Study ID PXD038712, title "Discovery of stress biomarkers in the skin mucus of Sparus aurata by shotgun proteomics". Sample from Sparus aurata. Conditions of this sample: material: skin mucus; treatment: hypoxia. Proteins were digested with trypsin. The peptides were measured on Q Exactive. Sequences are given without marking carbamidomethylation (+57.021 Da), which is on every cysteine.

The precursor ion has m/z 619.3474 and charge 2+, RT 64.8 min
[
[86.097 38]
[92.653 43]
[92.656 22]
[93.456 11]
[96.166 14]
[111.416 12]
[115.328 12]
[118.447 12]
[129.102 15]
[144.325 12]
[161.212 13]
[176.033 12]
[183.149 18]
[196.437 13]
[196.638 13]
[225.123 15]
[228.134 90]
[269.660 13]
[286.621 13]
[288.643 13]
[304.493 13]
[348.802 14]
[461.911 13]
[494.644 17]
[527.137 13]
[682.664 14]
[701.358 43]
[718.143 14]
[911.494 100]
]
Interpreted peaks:
701.358  y6+
911.494  y8+
228.134  b2+
86.097  immonium L/I
Peptide matches: {"LNVPLSEVNPR": "probable, 90%"}
Mods: none
Formula: C54H92N16O17
Matched intensity: 42%
Bonds covered: 3 of 10
From protein: Sodium/potassium-transporting ATPase subunit alpha (ATP1A1, A0A671YXF5)
Protein positions: 647-657
Organism: Sparus aurata
Order taken from the database: L1-N2, P4-L5, S6-R11